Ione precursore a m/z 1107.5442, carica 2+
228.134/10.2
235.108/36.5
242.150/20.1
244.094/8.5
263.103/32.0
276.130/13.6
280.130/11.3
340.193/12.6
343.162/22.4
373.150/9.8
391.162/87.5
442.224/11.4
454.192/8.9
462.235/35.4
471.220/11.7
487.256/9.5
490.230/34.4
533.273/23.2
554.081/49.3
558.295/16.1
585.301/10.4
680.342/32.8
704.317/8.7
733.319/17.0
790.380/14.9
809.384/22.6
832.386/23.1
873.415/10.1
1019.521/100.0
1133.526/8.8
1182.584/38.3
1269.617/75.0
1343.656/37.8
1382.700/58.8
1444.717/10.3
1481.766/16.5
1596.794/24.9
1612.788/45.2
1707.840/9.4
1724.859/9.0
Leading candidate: DFQVQDVISYPIEFAWEK
Estimated confidence: high, 99%
Formula: C105H148N22O31
Calculated mass: 2213.0681 Da
Explained intensity: 74%
Protein's organism: Sordaria macrospora
Order not shown by the fragments: D1-F2, P11-I12, W16-K18
What each peak is:
- 462.235: y3
- 533.273: y4
- 680.342: y5
- 809.384: y6
- 1019.521: y8
- 1182.584: y9
- 1269.617: y10
- 1382.700: y11
- 1481.766: y12
- 1596.794: y13
- 1724.859: y14
- 263.103: b2
- 391.162: b3
- 490.230: b4
- 733.319: b6
- 832.386: b7
- 1707.840: y14-NH3
- 373.150: b3-H2O
- 235.108: a2
- 228.134: int QV
- 244.094: int QD
- 343.162: int VQD
- 471.220: int QVQD
- 487.256: int PIEF
- 558.295: int PIEFA

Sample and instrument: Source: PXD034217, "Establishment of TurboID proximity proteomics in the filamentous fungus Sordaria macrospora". This sample is of Sordaria macrospora origin. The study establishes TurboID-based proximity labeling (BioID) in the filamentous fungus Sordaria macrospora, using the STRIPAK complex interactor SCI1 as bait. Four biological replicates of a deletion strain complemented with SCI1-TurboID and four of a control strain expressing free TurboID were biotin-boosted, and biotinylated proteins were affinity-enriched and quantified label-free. Sample conditions: material: mycelium; medium: Sordaria Westergaard's medium with 50 nM biotin and 40 mg/L arginine; time: 4 days growth; treatment: biotin boost 10 µM, 30 min; extract: biotin affinity purification (Strep-Tactin). enzyme=trypsin. The data come from Q Exactive HF. Charge deconvolution was applied to those fragments whose charge was readable.